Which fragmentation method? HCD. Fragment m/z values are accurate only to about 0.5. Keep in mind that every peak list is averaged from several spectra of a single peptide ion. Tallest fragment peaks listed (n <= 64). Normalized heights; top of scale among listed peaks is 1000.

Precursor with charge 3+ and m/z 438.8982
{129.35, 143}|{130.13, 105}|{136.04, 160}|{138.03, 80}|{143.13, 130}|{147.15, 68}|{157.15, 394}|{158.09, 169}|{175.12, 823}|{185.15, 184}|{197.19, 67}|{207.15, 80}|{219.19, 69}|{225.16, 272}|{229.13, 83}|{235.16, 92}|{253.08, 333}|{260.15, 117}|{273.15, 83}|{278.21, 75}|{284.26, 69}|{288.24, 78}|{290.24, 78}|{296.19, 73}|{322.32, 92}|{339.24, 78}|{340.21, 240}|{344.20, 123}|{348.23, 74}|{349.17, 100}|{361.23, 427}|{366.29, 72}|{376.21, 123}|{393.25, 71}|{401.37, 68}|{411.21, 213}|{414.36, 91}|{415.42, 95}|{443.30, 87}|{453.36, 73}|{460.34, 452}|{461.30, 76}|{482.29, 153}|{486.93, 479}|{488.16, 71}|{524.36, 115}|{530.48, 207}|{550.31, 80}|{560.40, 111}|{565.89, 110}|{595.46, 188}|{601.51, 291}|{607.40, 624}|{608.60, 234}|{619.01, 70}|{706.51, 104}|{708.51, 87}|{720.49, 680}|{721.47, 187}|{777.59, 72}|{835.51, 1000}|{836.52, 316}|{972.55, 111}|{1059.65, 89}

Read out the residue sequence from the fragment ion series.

The precursor at m/z 438.8982, charge 3+, has a neutral mass of 1313.673 Da.

y-ion ladder, read starting at the C-terminus, from H2O plus a proton (19.018):
y1 175.12: +156.10 = R
y2 290.24: +115.12 = D
y3 361.23: +70.99 = A
y4 460.34: +99.11 = V
y5 607.40: +147.06 = F
y6 720.49: +113.09 = L/I
y7 835.51: +115.02 = D
y8 972.55: +137.04 = H
y9 1059.65: +87.10 = S
Going from the last y ion to the whole peptide (MH+): 255.03 = a gap that fits R + V (order open)

With a proton (1.007) as the starting point, the b ladder from the N-terminus reads:
b2 185.15: +184.14 = a gap that fits A + L/I, or P + S (order open)
b ion 595.46: +410.31 = a gap, not read here
b ion 708.51: +113.05 = L/I

Joining the ladders at b 185.15 and y 1059.65: 70.89 = A

Together the steps give (184.14 Da)ASHDLFVADR, with each open stretch written as its mass. Any L could be I.

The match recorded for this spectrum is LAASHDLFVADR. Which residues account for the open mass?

Gap 184.14 -> LA (184.121)
Whole peptide: calculated 1313.673 Da, measured 1313.673.

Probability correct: 99%
Fragment assignments: 835.51 [y7]; 175.12 [y1]; 720.49 [y6]; 607.40 [y5]; 486.93 [y8^2]; 460.34 [y4]; 361.23 [y3]; 157.15 [y1-H2O or a2]; 836.52 [y7+i]; 601.51 [y11^2]; 608.60 [y5+i]; 530.48 [y9^2]; 595.46 [b6]; 721.47 [y6+i]; 185.15 [b2]; 344.20 [y3-NH3]; 972.55 [y8]; 565.89 [y10^2]; 1059.65 [y9]; 708.51 [b7]; 443.30 [y4-NH3]; 273.15 [y2-NH3]; 290.24 [y2]; 461.30 [y4+i]; 401.37 [y11^3]